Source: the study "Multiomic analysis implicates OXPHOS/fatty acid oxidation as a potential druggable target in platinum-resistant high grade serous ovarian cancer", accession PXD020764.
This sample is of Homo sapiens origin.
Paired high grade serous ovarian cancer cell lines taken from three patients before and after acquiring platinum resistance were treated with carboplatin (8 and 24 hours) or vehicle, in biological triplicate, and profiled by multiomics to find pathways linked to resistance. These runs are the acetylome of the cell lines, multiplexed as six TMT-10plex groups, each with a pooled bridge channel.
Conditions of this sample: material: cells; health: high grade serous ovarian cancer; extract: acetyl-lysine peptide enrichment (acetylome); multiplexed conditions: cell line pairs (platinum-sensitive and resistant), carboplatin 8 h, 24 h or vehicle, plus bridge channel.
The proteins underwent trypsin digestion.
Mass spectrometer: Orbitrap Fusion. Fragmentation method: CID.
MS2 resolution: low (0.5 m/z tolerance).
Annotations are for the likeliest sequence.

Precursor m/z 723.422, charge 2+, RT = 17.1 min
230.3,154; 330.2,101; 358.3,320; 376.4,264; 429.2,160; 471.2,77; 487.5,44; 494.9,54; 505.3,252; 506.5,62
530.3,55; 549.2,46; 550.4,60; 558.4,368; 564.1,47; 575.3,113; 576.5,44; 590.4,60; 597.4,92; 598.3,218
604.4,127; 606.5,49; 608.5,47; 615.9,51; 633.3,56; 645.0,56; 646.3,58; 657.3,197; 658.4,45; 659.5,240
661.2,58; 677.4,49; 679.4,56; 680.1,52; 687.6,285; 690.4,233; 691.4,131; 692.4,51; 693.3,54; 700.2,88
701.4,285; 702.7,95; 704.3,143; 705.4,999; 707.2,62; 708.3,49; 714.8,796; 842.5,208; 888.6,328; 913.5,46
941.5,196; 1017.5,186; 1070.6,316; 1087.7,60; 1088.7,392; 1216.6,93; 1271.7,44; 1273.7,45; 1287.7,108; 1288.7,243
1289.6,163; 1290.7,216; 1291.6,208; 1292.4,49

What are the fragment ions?
376.4  y1 +K(+229.16)
505.3  y2 +E
604.4  y3 +V
888.6  y5 +K(+42.01)N
1017.5  y6 +E
1088.7  y7 +A
358.3  b1 +(+229.16)-Q
429.2  b2 +A
558.4  b3 +E
842.5  b5 +K(+42.01)N
941.5  b6 +V
1070.6  b7 +E
487.5  y2-H2O
701.4  y4-NH3
330.2  a1
530.3  a3
714.8  parent-H2O++
506.5  y2 isotope

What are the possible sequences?
(+229.16)-QAEK(+42.01)NVEK(+229.16) - firm

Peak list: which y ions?
y1, y2, y3, y5, y6 and y7.